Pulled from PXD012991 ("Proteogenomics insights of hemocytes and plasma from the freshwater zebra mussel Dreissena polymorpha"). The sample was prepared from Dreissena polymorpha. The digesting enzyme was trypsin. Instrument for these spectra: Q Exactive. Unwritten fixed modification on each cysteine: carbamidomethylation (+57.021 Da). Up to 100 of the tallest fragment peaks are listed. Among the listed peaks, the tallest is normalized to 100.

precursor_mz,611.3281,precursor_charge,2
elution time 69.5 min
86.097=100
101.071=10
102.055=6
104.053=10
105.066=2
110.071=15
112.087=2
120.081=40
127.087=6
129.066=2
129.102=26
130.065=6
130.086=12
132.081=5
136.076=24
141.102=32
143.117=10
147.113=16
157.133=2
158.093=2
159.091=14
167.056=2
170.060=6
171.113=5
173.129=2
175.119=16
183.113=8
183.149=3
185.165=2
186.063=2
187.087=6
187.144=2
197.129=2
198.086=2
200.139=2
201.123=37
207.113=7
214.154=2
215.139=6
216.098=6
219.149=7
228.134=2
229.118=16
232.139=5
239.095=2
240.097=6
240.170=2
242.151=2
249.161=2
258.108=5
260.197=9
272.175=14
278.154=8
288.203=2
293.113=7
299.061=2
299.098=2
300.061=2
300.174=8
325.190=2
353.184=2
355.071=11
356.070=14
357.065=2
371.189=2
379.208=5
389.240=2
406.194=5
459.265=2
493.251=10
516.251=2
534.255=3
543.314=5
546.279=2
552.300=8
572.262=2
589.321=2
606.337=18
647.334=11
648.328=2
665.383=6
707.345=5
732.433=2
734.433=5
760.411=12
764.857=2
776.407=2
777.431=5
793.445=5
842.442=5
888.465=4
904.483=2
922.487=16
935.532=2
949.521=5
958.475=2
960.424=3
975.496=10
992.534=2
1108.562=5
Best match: IWEQIYELK
Confidence: secure, 99%
Alternatives: none
Modifications: none; Calculated mass: 1220.6441 Da; Bond coverage: 8 of 8; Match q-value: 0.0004; From protein: Dynein heavy chain, cytoplasmic (DPMN_093307, A0A9D4R1R3); Location: 1338-1346; Observed mass: 1220.642 Da
Marked peaks: y1+ at 147.11; y2+ at 260.20; y3+ at 389.24; y4+ at 552.30; y5+ at 665.38; y6+ at 793.45; y7+ at 922.49; y8+ at 1108.56; b2+ at 300.17; y1-H2O+ at 129.10; y1-NH3+ at 130.09; y6-NH3+ at 776.41; y7-H2O+ at 904.48; y8-NH3++ at 546.28; a2+ at 272.18; int IYE at 406.19; int EQIY at 534.26; immonium L/I at 86.10; immonium Q at 101.07; immonium E at 102.06; immonium Y at 136.08; immonium W at 159.09